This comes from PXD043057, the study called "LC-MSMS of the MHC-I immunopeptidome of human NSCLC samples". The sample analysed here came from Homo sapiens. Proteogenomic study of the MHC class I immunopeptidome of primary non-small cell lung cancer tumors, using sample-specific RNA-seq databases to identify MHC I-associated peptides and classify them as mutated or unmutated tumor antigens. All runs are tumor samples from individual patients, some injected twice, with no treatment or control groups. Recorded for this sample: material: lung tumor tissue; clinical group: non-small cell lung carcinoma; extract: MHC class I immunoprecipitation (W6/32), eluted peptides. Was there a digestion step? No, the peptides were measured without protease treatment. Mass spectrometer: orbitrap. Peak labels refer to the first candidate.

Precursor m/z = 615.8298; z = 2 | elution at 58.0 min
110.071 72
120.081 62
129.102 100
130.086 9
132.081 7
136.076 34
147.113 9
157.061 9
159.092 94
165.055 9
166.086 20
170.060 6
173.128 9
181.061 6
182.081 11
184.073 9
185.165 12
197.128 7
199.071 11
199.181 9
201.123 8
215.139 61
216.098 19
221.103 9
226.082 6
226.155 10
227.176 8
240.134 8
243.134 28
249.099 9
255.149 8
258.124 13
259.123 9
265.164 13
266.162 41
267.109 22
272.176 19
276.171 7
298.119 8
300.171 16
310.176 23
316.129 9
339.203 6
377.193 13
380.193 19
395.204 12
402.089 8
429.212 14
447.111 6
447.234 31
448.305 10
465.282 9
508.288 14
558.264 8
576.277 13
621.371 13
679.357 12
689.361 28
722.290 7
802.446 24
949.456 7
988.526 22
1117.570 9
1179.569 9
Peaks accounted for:
182.081,y1+ +Y
310.176,y2+ +K
447.234,y3+ +H
576.277,y4+ +E
689.361,y5+ +I
802.446,y6+ +L
988.526,y7+ +W
1117.570,y8+ +E
243.134,b2+ +IE
429.212,b3+ +W
558.264,y4-H2O+
215.139,a2+
199.181,internal LI-CO
227.176,internal LI
249.099,internal EH-H2O
266.162,internal HK
267.109,internal EH
272.176,internal WL-CO
298.119,internal EW-H2O
300.171,internal WL
316.129,internal EW
377.193,internal EHK-H2O
380.193,internal IEH
395.204,internal EHK
508.288,internal IEHK
110.071,imm H
136.076,imm Y
159.092,imm W
Interpretation: IEWLIEHKY
Probability: 99%
Mods: none
Molecular formula: C60H87N13O15
Theoretical neutral mass: 1229.6445 Da
Mass error: +0.5 ppm
Intensity explained: 58%
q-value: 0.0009
Species: Homo sapiens
Stretches of unproven order: none